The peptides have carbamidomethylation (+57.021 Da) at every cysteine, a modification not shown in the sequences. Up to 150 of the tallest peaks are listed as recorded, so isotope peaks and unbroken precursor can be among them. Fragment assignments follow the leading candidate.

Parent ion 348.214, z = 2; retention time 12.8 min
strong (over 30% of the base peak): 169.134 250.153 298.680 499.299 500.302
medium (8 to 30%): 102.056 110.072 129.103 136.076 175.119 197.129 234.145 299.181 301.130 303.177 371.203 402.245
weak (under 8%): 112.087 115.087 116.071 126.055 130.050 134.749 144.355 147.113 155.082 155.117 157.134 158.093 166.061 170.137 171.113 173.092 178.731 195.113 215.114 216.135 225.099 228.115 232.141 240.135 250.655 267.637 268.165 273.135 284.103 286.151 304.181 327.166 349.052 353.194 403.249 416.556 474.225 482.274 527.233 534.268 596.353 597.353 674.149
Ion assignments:
  175.12 y(1)
  232.14 y(2)
  303.18 y(3)
  402.25 y(4)
  499.30 y(5)
  250.15 y(5)++
  596.35 y(6)
  298.68 y(6)++
  197.13 b(2)
  158.09 y(1)-NH3
  215.11 y(2)-NH3
  286.15 y(3)-NH3
  482.27 y(5)-NH3
  169.13 a(2)
  171.11 VA internal
  195.11 PP internal
  268.17 PVA internal
  112.09 Imm-R-NH3
  170.14 a(2) iso1
  250.66 y(5)++ iso1
  299.18 y(6)++ iso1
  304.18 y(3) iso1
  403.25 y(4) iso1
  500.30 y(5) iso1
  597.35 y(6) iso1
Rank 1: VPPVAGR
Est. probability: 99%
Mods: none | Chemical formula: C31H54N10O8 | Theoretical neutral mass: 694.4126 Da | Intensity explained: 64% | Backbone bonds with an ion: 6 of 6 | Observed mass: 694.413 Da | Residues whose order the peaks leave open: none

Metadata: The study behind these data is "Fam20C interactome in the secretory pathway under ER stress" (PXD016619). Sample from Homo sapiens. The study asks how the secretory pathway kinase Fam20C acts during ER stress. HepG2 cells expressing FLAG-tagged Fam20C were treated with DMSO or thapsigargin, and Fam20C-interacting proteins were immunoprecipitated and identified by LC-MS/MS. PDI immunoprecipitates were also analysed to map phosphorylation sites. Sample conditions: strain: HepG2; material: cells; genotype: FLAG-tagged Fam20C overexpression; extract: anti-FLAG immunoprecipitation, in-gel digest. The digestion used trypsin. Spectra were acquired by HCD fragmentation; the instrument was Q Exactive.